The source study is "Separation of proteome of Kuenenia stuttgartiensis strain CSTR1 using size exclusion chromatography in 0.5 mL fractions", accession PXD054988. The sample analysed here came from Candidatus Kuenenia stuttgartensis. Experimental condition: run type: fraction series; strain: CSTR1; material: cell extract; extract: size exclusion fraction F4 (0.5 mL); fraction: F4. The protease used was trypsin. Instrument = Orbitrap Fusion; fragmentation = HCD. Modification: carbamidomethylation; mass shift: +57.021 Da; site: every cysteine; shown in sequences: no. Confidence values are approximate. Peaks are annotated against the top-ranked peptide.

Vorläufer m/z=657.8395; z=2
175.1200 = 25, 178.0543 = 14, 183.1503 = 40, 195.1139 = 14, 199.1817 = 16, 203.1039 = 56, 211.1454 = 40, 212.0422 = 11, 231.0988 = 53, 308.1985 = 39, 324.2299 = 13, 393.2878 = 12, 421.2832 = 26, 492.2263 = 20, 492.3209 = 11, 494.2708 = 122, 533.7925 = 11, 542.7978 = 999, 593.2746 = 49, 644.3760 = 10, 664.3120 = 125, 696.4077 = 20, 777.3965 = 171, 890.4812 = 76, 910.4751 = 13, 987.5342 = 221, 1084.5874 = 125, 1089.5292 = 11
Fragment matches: 175.1200 y1 +R; 492.2263 y4 +GME; 593.2746 y5 +T; 664.3120 y6 +A; 777.3965 y7 +I; 890.4812 y8 +I; 987.5342 y9 +P; 494.2708 y9²⁺; 1084.5874 y10 +P; 542.7978 y10²⁺; 231.0988 b2 +TE; 533.7925 y10-H2O²⁺; 203.1039 a2; 183.1503 PI-CO internal; 195.1139 PP internal; 211.1454 PI internal; 308.1985 PPI internal; 324.2299 PII internal; 421.2832 PPII internal; 492.3209 PPIIA internal
First choice: TEPPIIATGMER (prob. 99%)
Modified residues: none
Formula: C56H95N15O19S
Error: -0.4 ppm
From protein: DNA-directed RNA polymerase subunit beta (rpoB, Q1Q128)
Location: 627-638
Protein's organism: Kuenenia stuttgartiensis
Neutral mass: 1313.664 Da
Stretches of unproven order: T1-E2, G9-E11